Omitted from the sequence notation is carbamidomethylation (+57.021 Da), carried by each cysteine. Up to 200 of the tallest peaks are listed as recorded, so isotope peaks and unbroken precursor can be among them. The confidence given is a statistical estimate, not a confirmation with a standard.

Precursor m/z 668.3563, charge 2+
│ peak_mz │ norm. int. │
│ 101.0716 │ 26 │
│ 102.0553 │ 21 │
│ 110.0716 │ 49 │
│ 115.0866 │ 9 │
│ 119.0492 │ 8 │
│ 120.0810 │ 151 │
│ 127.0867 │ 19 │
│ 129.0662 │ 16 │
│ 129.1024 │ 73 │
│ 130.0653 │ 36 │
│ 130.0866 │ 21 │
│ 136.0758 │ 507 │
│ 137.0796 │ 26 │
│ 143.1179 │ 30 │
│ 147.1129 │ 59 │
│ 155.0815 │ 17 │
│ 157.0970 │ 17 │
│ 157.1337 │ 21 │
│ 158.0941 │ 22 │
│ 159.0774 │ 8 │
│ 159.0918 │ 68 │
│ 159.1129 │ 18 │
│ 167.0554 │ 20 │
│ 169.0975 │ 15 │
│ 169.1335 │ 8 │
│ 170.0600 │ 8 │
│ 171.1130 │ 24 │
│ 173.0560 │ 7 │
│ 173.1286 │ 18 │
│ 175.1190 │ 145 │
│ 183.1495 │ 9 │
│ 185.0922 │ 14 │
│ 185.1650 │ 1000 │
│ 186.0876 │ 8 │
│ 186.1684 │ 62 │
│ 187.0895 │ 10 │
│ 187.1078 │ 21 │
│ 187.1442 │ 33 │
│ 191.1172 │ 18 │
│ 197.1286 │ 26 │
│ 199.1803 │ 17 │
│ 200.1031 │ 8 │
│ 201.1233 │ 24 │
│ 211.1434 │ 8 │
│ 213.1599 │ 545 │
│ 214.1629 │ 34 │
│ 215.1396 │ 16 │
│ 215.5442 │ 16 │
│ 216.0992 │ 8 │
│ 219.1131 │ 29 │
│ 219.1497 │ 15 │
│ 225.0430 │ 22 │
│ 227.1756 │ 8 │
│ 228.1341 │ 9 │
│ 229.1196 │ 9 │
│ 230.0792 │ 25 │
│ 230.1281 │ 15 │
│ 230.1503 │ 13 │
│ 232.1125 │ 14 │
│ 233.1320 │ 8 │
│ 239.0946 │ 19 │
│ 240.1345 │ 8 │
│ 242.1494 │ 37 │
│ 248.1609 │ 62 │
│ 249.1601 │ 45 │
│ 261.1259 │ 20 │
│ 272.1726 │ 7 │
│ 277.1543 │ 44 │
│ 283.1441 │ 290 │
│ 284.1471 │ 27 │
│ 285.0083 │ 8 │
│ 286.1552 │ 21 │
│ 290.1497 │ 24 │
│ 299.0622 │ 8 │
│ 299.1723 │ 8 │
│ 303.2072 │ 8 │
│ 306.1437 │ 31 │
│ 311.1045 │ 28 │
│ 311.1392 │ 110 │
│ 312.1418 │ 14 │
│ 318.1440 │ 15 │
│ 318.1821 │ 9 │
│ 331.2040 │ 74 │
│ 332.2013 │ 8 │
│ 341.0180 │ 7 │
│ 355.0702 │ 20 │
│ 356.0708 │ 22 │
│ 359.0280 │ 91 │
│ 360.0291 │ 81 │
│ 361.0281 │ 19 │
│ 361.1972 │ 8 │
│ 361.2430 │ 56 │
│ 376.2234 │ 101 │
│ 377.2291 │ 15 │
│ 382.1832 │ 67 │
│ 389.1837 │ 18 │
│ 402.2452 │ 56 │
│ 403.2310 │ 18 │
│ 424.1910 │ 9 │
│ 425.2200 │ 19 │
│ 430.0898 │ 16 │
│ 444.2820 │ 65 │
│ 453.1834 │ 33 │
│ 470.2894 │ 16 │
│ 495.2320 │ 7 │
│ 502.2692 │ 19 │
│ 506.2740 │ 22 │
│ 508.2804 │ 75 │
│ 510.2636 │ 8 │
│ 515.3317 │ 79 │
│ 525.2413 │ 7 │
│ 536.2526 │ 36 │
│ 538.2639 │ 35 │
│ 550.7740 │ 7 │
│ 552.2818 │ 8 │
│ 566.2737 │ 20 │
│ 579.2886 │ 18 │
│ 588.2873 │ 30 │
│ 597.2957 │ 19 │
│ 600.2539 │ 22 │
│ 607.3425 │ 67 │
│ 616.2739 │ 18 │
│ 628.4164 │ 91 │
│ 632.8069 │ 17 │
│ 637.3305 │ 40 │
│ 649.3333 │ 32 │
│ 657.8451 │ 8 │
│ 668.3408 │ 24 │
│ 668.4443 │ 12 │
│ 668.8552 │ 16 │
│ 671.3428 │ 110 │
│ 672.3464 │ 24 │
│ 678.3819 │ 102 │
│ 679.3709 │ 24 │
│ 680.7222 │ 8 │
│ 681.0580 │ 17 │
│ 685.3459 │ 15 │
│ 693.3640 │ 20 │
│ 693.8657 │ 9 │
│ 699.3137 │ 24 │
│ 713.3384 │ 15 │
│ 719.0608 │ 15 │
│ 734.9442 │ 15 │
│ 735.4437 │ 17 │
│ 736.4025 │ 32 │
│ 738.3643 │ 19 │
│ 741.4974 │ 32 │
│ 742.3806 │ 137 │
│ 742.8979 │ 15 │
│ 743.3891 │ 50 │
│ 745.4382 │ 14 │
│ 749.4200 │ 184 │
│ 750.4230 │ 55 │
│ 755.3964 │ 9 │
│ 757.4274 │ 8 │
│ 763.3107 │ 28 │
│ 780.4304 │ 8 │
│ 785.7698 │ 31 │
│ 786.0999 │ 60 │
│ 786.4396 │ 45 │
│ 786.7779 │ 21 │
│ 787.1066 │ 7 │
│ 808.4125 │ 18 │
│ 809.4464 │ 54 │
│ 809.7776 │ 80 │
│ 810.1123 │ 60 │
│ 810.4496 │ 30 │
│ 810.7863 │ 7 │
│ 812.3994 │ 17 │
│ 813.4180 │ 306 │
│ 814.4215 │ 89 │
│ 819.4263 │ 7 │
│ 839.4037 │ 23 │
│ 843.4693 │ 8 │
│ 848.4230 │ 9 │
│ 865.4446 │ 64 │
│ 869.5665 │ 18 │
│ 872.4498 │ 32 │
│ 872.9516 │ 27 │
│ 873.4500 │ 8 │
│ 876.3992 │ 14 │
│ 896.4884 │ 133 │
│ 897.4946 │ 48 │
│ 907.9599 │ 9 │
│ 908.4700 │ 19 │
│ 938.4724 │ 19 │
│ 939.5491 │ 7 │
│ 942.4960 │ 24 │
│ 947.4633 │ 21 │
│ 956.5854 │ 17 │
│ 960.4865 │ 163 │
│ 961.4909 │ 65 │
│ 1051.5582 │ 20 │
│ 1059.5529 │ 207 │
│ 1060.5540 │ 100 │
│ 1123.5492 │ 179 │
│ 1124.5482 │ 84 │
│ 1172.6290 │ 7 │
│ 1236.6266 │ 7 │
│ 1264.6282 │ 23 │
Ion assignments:
y1 +K 147.1129
y2 +T 248.1609
y3 +I 361.2430
y4 +M[+15.9949] 508.2804
y5 +Y 671.3428
y6 +A 742.3806
y7 +A 813.4180
y8 +F 960.4865
y9 +Y 1123.5492
y10 +I 1236.6266
b2 +VI 213.1599
b3 +Y 376.2234
y1-H2O 129.1024
y1-NH3 130.0866
y2-H2O 230.1503
y4-CH4SO 444.2820
y5-CH4SO 607.3425
y6-CH4SO 678.3819
y7-CH4SO 749.4200
y8-CH4SO 896.4884
y9-CH4SO 1059.5529
y10-CH4SO 1172.6290
a2 185.1650
int. IT-CO 187.1442
int. FA-CO 191.1172
int. IT-H2O 197.1286
int. IT 215.1396
int. FA 219.1131
int. M[+15.9949]I-CO 233.1320
int. IY-CO 249.1601
int. M[+15.9949]I 261.1259
int. IY 277.1543
int. YF-CO 283.1441
int. FAA 290.1497
int. AAY 306.1437
int. YM[+15.9949] 311.1045
int. YF 311.1392
int. YM[+15.9949]I 424.1910
int. AAYM[+15.9949] 453.1834
int. YM[+15.9949]IT 525.2413
Imm-F 120.0810
Imm-Y 136.0758
Imm-Y 13C 137.0796
a2 13C 186.1684
b2 13C 214.1629
int. YF-CO 13C 284.1471
int. YF 13C 312.1418
b3 13C 377.2291
y5 13C 672.3464
y6 13C 743.3891
y7-CH4SO 13C 750.4230
y7 13C 814.4215
y8-CH4SO 13C 897.4946
y8 13C 961.4909
y9-CH4SO 13C 1060.5540
y9 13C 1124.5482
Proposed peptides:
1. VIYFAAYM[+15.9949]ITK | 0.99
Modified residues: oxidation on M8; Chemical formula: C65H98N12O16S; Monoisotopic mass: 1334.6944 Da; Mass error: +2.7 ppm; Bonds covered: 10 of 10; Protein match: DNA-directed RNA polymerase subunit beta' (rpoC, Q0RRS9); Protein positions: 128-138; Organism: Frankia alni; Precursor neutral mass: 1334.698 Da; Stretches of unproven order: none

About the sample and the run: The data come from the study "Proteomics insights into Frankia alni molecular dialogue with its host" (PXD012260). Sample from Frankia alni ACN14a. Conditions of this sample: strain: ACN14a. Protease for the digest: trypsin. MS used: Q Exactive.